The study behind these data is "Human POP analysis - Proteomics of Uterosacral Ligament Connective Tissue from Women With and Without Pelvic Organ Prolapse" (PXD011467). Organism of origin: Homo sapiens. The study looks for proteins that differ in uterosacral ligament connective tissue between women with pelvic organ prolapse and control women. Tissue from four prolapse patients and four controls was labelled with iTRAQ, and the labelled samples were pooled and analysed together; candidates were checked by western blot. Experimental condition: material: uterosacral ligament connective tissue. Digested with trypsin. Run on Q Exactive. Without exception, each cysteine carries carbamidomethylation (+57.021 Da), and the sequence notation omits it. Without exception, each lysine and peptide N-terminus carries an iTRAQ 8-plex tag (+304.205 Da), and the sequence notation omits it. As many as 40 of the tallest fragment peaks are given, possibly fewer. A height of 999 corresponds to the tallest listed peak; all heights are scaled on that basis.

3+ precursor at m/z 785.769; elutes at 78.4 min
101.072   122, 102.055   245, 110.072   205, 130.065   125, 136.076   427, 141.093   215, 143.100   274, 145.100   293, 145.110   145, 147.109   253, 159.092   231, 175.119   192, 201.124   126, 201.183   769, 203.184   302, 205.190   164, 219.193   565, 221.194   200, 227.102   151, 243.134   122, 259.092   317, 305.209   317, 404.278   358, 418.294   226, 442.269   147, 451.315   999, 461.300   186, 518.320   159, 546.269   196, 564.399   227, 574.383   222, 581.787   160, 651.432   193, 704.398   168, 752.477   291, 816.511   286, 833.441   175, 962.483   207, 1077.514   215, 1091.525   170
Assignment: VNWEEEAASGLLTSLK
Reliability: confident, 99%
Modified residues: only the fixed ones
Elemental formula: C91[13C]14H171N25[15N]2O33
Matched intensity: 36%
Protein: Apolipoprotein B-100 (APOB, P04114)
Taxon: Homo sapiens
Order taken from the database: A7-L12
Ions assigned: 451.315 (y1+); 404.278 (b1+); 305.209 (tag ion); 752.477 (y4+); 102.055 (immonium E); 159.092 (immonium W); 564.399 (y2+); 962.483 (b5+); 651.432 (y3+); 833.441 (b4+); 1091.525 (b6+); 704.398 (b3+); 518.320 (b2+)